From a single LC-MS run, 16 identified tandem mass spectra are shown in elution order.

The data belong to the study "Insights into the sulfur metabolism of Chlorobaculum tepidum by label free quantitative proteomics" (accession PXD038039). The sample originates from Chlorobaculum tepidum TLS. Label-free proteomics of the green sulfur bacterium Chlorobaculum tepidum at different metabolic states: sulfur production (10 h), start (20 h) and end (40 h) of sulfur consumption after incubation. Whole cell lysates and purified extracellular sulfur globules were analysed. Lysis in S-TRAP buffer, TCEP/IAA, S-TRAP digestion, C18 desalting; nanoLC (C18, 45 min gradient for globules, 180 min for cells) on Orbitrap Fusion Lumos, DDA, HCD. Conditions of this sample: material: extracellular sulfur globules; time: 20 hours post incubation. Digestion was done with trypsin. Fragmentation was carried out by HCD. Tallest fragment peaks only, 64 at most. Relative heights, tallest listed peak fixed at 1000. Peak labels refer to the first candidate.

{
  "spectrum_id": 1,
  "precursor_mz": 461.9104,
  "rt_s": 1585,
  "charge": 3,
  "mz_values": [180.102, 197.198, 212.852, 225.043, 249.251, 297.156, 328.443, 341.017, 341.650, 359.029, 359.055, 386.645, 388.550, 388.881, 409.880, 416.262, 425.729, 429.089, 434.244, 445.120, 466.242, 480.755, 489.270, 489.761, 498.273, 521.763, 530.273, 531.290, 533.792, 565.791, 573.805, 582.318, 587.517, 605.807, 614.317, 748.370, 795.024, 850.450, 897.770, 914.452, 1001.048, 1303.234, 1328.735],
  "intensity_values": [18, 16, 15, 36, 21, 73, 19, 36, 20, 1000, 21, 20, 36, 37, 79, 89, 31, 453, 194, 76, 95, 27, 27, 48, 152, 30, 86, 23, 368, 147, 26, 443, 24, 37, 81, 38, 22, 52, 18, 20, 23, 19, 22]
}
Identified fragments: 416.262 = y3, 531.290 = y4, 466.242 = y7^2+, 530.273 = y8^2+, 565.791 = y9^2+, 614.317 = y10^2+, 409.880 = y10^3+, 914.452 = y7-NH3, 434.244 = y7-CH4SO^2+, 498.273 = y8-CH4SO^2+, 521.763 = y8-NH3^2+, 533.792 = y9-CH4SO^2+, 582.318 = y10-CH4SO^2+, 605.807 = y10-NH3^2+
Best candidate: GVPAQPM(+15.99)RDQLR - 0.90
Formula: C57H98N20O18S
Share of listed intensity explained: 45%
Bonds covered: 6 of 11
Species: Chlorobaculum tepidum

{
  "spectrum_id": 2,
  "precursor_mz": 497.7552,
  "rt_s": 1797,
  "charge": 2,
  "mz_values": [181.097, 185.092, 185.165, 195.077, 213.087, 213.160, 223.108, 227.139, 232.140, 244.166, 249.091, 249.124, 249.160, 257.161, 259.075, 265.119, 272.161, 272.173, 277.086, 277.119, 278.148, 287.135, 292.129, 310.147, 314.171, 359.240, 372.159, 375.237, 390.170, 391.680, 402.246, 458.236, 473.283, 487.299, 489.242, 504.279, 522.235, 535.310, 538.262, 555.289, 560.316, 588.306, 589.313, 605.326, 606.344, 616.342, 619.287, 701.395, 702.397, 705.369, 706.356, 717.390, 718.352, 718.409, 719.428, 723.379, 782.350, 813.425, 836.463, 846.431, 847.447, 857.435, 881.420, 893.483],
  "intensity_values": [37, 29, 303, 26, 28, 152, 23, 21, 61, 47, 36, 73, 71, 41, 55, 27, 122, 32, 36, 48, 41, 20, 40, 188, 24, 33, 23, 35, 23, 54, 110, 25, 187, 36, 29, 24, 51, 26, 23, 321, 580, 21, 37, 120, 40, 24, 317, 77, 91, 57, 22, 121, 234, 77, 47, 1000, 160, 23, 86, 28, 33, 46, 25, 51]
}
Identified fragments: 522.235 = y4, 619.287 = y5, 310.147 = y5^2+, 782.350 = y6, 391.680 = y6^2+, 881.420 = y7, 213.160 = b2, 458.236 = y4-CH4SO, 555.289 = y5-CH4SO, 278.148 = y5-CH4SO^2+, 718.352 = y6-CH4SO, 185.165 = a2, 489.242 = precursor-NH3^2+, 372.159 = int YPE-H2O, 390.170 = int YPE
Best candidate: LVYPEM(+15.99)AR - 0.98
Formula: C44H71N11O13S
Share of listed intensity explained: 33%
Bonds covered: 4 of 7
Species: Chlorobaculum tepidum
Likely co-fragmented peptide: TGIYSAGAVR (2+, m/z 497.77): 272.161 = b3, 402.246 = y4, 473.283 = y5, 560.316 = y6, 723.379 = y7, 836.463 = y8, 893.483 = y9

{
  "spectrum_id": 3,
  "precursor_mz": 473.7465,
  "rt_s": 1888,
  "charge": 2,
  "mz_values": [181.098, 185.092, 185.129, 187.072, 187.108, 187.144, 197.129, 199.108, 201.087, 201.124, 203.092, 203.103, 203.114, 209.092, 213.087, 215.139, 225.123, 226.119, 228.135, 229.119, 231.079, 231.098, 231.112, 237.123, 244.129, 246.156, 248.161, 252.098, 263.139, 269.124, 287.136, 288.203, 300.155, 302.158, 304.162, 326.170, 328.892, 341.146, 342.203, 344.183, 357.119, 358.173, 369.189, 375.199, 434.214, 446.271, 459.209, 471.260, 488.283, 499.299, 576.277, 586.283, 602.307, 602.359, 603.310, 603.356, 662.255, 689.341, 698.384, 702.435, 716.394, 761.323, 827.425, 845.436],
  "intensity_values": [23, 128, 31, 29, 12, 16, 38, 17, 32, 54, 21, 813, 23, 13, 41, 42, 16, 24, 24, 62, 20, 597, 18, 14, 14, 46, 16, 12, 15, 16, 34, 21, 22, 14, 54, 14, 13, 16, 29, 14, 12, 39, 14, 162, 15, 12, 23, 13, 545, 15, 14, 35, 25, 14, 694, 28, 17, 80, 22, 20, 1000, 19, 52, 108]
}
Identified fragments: 304.162 = y2, 375.199 = y3, 488.283 = y4, 603.310 = y5, 302.158 = y5^2+, 716.394 = y6, 845.436 = y7, 231.098 = b2, 344.183 = b3, 459.209 = b4, 287.136 = y2-NH3, 358.173 = y3-NH3, 471.260 = y4-NH3, 586.283 = y5-NH3, 698.384 = y6-H2O, 827.425 = y7-H2O, 213.087 = b2-H2O, 326.170 = b3-H2O, 203.103 = a2, 185.129 = int LA, 201.087 = int AE, 201.124 = int ID-CO, 229.119 = int ID, 300.155 = int DLA, 342.203 = int IDL
Best candidate: TEIDLAER - 0.99
Formula: C39H67N11O16
Share of listed intensity explained: 83%
Bonds covered: 6 of 7
Species: Chlorobaculum tepidum

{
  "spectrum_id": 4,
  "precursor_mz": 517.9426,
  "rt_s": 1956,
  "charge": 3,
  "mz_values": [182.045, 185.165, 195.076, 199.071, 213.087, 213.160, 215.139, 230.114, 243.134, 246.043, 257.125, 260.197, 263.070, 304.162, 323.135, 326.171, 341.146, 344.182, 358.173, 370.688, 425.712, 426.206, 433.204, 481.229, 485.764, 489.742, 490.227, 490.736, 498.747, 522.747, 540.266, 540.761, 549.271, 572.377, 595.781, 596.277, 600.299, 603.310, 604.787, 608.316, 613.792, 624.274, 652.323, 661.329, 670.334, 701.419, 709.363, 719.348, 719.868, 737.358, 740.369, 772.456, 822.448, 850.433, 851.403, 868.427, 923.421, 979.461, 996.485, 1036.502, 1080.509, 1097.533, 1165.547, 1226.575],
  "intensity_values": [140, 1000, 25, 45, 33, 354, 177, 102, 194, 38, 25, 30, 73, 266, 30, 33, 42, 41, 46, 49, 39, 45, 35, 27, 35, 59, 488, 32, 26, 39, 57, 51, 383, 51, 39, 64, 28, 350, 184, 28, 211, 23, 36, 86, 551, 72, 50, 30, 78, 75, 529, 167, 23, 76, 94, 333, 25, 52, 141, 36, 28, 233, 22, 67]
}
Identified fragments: 304.162 = y2, 433.204 = y3, 490.227 = y4, 603.310 = y5, 740.369 = y6, 370.688 = y6^2+, 868.427 = y7, 996.485 = y8, 498.747 = y8^2+, 1097.533 = y9, 549.271 = y9^2+, 1226.575 = y10, 613.792 = y10^2+, 670.334 = y11^2+, 719.868 = y12^2+, 213.160 = b2, 851.403 = y7-NH3, 425.712 = y7-H2O^2+, 426.206 = y7-NH3^2+, 979.461 = y8-NH3, 489.742 = y8-H2O^2+, 1080.509 = y9-NH3, 540.266 = y9-H2O^2+, 540.761 = y9-NH3^2+, 604.787 = y10-H2O^2+, 661.329 = y11-H2O^2+, 185.165 = a2, 215.139 = int LE-CO, 230.114 = int TQ, 243.134 = int LE, 257.125 = int QQ, 326.171 = int LET-H2O, 344.182 = int LET, 358.173 = int TQQ
Best candidate: LVLETQQHLGEER - 0.99
Formula: C66H110N20O23
Share of listed intensity explained: 82%
Bonds covered: 11 of 12
Species: Chlorobaculum tepidum

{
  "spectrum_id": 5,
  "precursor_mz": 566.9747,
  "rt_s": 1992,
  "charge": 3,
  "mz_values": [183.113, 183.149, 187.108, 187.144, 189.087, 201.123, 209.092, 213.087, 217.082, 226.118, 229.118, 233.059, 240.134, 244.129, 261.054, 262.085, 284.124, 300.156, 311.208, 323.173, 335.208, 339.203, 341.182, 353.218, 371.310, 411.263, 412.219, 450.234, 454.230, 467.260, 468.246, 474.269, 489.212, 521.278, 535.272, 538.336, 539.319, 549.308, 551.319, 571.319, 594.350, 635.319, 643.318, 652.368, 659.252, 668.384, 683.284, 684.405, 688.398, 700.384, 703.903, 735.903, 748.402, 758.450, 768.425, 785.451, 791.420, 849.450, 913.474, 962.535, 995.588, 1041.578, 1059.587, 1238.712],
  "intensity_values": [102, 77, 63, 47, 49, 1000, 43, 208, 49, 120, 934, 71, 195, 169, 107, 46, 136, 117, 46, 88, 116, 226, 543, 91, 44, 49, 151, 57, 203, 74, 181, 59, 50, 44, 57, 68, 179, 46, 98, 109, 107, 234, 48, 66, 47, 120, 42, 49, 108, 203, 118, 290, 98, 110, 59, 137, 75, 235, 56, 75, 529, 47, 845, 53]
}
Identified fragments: 521.278 = y4, 635.319 = y5, 748.402 = y6, 849.450 = y7, 962.535 = y8, 1059.587 = y9, 594.350 = y10^2+, 700.384 = y12^2+, 735.903 = y13^2+, 229.118 = b2, 300.156 = b3, 571.319 = y5-CH4SO, 684.405 = y6-CH4SO, 785.451 = y7-CH4SO, 995.588 = y9-CH4SO, 1041.578 = y9-H2O, 1238.712 = y11-CH4SO, 668.384 = y12-CH4SO^2+, 703.903 = y13-CH4SO^2+, 791.420 = y14-H2O^2+, 467.260 = b9-H2O^2+, 201.123 = a2, 213.087 = int PD, 244.129 = int DK, 262.085 = int NM(+15.99), 284.124 = int APD, 341.182 = int PDK, 412.219 = int APDK, 489.212 = int INM(+15.99)N, 539.319 = int PITIN, 551.319 = int PDKPI, 652.368 = int PDKPIT
Best candidate: VEAPDKPITINM(+15.99)NIK - 0.99
Formula: C74H127N19O24S
Share of listed intensity explained: 72%
Bonds covered: 9 of 14
Species: Chlorobaculum tepidum

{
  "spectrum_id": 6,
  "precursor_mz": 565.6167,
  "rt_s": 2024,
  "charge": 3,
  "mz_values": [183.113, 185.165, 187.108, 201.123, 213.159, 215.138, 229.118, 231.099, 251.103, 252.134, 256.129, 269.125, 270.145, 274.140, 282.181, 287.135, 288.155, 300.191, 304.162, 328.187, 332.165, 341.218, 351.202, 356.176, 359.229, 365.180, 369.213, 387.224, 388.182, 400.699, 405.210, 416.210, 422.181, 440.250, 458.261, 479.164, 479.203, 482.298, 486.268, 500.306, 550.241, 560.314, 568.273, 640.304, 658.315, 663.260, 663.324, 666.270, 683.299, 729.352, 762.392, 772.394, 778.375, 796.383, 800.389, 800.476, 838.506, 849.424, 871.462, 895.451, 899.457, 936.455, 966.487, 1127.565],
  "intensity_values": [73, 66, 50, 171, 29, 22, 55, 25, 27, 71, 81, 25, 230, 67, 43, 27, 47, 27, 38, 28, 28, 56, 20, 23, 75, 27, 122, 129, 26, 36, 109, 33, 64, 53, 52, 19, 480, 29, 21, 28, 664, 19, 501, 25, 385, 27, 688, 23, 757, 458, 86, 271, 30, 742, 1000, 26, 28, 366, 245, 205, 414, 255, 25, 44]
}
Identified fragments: 304.162 = y2, 405.210 = y3, 568.273 = y4, 683.299 = y5, 796.383 = y6, 895.451 = y7, 966.487 = y8, 486.268 = b4, 658.315 = b6, 729.352 = b7, 365.180 = b7^2+, 800.389 = b8, 400.699 = b8^2+, 899.457 = b9, 1127.565 = b11, 287.135 = y2-NH3, 388.182 = y3-NH3, 666.270 = y5-NH3, 778.375 = y6-H2O, 640.304 = b6-H2O, 356.176 = b7-H2O^2+, 772.394 = a8, 871.462 = a9, 185.165 = int VL-CO, 201.123 = int LD-CO, 213.159 = int VL, 229.118 = int LD, 231.099 = int TE, 328.187 = int VLD
Best candidate: VRTEGDAAVLDYTER - 0.99
Formula: C71H115N21O27
Share of listed intensity explained: 59%
Bonds covered: 9 of 14
Species: Chlorobaculum tepidum

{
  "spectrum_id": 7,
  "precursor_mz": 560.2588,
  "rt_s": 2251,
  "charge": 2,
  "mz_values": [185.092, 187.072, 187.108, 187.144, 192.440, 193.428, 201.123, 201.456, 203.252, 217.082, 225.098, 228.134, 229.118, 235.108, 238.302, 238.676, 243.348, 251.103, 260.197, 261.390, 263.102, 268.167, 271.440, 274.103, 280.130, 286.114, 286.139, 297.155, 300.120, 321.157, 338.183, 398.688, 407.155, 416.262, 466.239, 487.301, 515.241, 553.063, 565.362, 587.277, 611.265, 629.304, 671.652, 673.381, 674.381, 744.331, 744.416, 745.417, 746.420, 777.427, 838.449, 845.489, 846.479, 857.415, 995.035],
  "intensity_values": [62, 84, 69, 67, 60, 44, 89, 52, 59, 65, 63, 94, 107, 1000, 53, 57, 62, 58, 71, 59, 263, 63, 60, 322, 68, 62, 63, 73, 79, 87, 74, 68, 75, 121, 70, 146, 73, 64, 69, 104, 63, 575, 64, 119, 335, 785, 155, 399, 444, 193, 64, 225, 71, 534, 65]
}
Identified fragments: 338.183 = y2, 466.239 = y3, 629.304 = y4, 744.331 = y5, 857.415 = y6, 263.102 = b2, 321.157 = y2-NH3, 235.108 = a2, 201.123 = int ID-CO, 229.118 = int ID, 407.155 = int DYQ
Best candidate: DFIDYQYR - 0.99
Formula: C52H70N12O16
Share of listed intensity explained: 44%
Bonds covered: 5 of 7
Species: Chlorobaculum tepidum
Likely co-fragmented peptide: SGEVAWAGIAR (2+, m/z 558.79): 274.103 = b3, 416.262 = y4, 487.301 = y5, 673.381 = y6, 744.416 = y7

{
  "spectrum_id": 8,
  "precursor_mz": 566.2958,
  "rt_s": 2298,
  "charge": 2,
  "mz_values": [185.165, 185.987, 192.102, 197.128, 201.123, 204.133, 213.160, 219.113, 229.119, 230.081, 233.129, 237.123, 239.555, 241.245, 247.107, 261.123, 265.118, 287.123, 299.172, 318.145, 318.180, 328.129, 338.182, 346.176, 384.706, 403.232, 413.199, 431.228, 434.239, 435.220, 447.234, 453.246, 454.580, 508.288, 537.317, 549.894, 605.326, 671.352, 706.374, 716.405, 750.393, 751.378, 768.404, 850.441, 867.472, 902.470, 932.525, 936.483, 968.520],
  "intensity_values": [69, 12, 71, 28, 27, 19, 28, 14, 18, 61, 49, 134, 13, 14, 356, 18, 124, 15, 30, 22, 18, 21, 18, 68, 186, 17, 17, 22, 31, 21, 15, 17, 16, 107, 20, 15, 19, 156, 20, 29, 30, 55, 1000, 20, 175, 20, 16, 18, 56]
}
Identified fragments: 338.182 = y2, 508.288 = y4, 671.352 = y5, 768.404 = y6, 384.706 = y6^2+, 867.472 = y7, 434.239 = y7^2+, 968.520 = y8, 265.118 = b2, 751.378 = y6-NH3, 850.441 = y7-NH3, 247.107 = b2-H2O, 346.176 = b3-H2O, 237.123 = a2, 197.128 = int VP, 201.123 = int TV, 233.129 = int PY-CO, 261.123 = int PY, 318.145 = int PYG, 431.228 = int PYGL
Best candidate: YTVPYGLYR - 0.99
Formula: C55H78N12O14
Share of listed intensity explained: 79%
Bonds covered: 6 of 8
Species: Chlorobaculum tepidum

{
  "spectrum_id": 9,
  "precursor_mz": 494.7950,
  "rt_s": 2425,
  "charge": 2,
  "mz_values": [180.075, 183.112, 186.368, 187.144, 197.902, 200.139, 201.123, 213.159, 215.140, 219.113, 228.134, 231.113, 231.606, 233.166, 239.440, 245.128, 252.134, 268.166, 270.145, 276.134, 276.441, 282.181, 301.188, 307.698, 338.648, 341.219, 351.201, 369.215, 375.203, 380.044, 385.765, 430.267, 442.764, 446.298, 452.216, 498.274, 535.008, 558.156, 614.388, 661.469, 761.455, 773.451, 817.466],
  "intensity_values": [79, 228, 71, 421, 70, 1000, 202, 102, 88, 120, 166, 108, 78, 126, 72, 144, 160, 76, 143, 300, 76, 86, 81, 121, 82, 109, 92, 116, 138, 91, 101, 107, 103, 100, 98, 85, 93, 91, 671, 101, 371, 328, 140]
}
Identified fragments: 446.298 = y4, 614.388 = y6, 307.698 = y6^2+, 761.455 = y7, 228.134 = b2, 375.203 = b3, 215.140 = y4-NH3^2+, 200.139 = a2, 252.134 = int PAT-H2O, 270.145 = int PAT, 369.215 = int PATV
Best candidate: NLFPATVVK - 0.90
Formula: C47H77N11O12
Share of listed intensity explained: 43%
Bonds covered: 3 of 8
Species: Chlorobaculum tepidum

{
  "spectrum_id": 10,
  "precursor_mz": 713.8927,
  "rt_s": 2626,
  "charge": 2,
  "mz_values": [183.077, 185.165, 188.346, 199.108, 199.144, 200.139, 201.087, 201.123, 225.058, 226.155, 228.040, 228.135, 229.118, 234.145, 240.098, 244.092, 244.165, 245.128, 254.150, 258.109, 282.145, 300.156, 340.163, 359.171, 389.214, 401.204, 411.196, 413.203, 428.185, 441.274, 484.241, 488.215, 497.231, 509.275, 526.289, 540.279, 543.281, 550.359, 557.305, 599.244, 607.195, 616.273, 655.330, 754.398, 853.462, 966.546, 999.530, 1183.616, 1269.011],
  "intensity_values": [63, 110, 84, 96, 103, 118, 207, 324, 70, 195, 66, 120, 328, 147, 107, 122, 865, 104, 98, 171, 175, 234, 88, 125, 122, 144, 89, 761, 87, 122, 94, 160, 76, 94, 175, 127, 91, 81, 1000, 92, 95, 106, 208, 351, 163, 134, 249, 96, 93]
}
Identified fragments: 244.165 = y2, 999.530 = y9, 229.118 = b2, 300.156 = b3, 543.281 = b5, 1183.616 = b11, 226.155 = y2-H2O, 754.398 = y7-NH3, 282.145 = b3-H2O, 526.289 = b10-NH3^2+, 201.123 = a2
Best candidate: DIAKDLGLELDPK - 0.90
Formula: C63H107N15O22
Share of listed intensity explained: 35%
Bonds covered: 5 of 12
Species: Chlorobaculum tepidum

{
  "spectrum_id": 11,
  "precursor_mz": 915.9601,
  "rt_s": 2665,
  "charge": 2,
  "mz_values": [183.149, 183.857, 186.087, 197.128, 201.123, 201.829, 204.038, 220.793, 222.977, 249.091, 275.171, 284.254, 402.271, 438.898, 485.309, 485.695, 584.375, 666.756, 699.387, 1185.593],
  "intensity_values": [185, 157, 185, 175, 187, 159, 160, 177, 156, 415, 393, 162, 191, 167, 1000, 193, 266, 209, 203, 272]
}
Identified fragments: 275.171 = y3, 485.309 = y5, 584.375 = y6, 1185.593 = y11, 249.091 = b2, 186.087 = int NA, 197.128 = int VP, 201.123 = int TV
Best candidate: M(+15.99)TVNALSFYGM(+15.99)VPIAGK - 0.90
Formula: C82H131N19O24S2
Share of listed intensity explained: 58%
Bonds covered: 5 of 16
Species: Chlorobaculum tepidum

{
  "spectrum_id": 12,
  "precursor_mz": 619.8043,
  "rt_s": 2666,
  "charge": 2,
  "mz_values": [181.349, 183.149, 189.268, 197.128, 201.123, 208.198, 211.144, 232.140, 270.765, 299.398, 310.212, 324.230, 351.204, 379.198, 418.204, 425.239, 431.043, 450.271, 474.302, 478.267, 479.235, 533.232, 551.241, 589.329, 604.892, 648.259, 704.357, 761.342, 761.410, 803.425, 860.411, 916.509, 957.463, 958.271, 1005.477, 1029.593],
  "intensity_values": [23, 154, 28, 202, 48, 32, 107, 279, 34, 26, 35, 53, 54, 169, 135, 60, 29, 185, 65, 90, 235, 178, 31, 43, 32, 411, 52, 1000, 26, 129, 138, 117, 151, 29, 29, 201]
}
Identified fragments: 232.140 = y2, 418.204 = y4, 533.232 = y5, 648.259 = y6, 761.342 = y7, 860.411 = y8, 957.463 = y9, 479.235 = y9^2+, 379.198 = b4, 478.267 = b5, 351.204 = a4, 450.271 = a5, 183.149 = int LP-CO, 197.128 = int PV, 211.144 = int LP, 310.212 = int LPV, 425.239 = int PVLD
Best candidate: (-17.03)-QGLPVLDDADGR - 0.99
Formula: C52H83N15O20
Share of listed intensity explained: 78%
Bonds covered: 7 of 11
Species: Chlorobaculum tepidum

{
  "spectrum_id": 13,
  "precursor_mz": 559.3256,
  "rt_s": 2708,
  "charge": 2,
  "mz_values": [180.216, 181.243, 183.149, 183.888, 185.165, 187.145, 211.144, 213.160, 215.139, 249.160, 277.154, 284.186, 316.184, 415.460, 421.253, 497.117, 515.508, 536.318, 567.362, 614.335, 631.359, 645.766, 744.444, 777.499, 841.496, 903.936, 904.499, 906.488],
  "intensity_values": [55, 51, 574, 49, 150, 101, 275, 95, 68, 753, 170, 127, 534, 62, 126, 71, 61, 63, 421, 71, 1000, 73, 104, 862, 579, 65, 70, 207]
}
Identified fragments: 631.359 = y5, 316.184 = y5^2+, 744.444 = y6, 841.496 = y7, 421.253 = y7^2+, 277.154 = b2, 567.362 = y5-CH4SO, 614.335 = y5-NH3, 284.186 = y5-CH4SO^2+, 777.499 = y7-CH4SO, 249.160 = a2, 183.149 = int LP-CO, 185.165 = int IV-CO, 211.144 = int LP, 213.160 = int IV
Best candidate: YLPLPM(+15.99)IVR - 0.90
Formula: C53H88N12O12S
Share of listed intensity explained: 85%
Bonds covered: 3 of 8
Species: Chlorobaculum tepidum

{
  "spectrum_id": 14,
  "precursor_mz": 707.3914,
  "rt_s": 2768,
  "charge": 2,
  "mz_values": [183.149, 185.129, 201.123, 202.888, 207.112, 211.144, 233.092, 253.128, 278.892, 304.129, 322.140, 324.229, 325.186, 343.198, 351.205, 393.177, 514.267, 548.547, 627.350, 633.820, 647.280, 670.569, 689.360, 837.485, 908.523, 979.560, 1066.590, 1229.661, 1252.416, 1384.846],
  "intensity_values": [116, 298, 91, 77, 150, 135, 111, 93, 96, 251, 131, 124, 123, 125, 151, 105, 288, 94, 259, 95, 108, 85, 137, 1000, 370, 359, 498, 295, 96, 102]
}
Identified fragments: 351.205 = y3, 514.267 = y4, 627.350 = y5, 837.485 = y7, 908.523 = y8, 979.560 = y9, 1066.590 = y10, 1229.661 = y11, 185.129 = b2, 183.149 = int PI-CO, 211.144 = int PI, 304.129 = int AYS-H2O, 322.140 = int AYS, 324.229 = int PIL, 393.177 = int AYSA
Best candidate: IAYSAAPILYGFK - 0.99
Formula: C70H104N14O17
Share of listed intensity explained: 73%
Bonds covered: 8 of 12
Species: Chlorobaculum tepidum

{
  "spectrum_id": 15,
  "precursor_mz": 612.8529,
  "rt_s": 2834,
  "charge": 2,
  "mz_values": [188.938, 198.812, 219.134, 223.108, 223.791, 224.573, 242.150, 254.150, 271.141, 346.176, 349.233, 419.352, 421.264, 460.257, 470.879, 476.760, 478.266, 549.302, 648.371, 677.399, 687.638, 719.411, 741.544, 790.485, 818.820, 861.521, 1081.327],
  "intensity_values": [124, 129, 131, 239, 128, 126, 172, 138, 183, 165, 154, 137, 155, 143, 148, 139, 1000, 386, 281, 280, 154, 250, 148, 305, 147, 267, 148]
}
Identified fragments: 677.399 = y6, 790.485 = y7, 861.521 = y8, 346.176 = b3-H2O, 223.108 = a2, 271.141 = int AAQ
Best candidate: YSLALFAAQIK - 0.90
Formula: C59H93N13O15
Share of listed intensity explained: 25%
Bonds covered: 3 of 10
Species: Chlorobaculum tepidum

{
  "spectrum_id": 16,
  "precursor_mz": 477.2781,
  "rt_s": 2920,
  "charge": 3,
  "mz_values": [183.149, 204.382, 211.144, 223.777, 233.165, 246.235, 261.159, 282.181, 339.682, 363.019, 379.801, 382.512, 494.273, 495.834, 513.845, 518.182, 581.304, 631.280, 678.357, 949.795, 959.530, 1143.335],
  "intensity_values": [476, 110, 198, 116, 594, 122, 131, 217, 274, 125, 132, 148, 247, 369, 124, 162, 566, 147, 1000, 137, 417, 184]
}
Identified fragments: 494.273 = y4, 581.304 = y5, 678.357 = y6, 339.682 = y6^2+, 959.530 = y9, 261.159 = b2, 233.165 = a2, 183.149 = int IP-CO, 211.144 = int IP, 282.181 = int IPA
Best candidate: FIPIPALPSGVYR - 0.90
Formula: C70H108N16O16
Share of listed intensity explained: 69%
Bonds covered: 5 of 12
Species: Chlorobaculum tepidum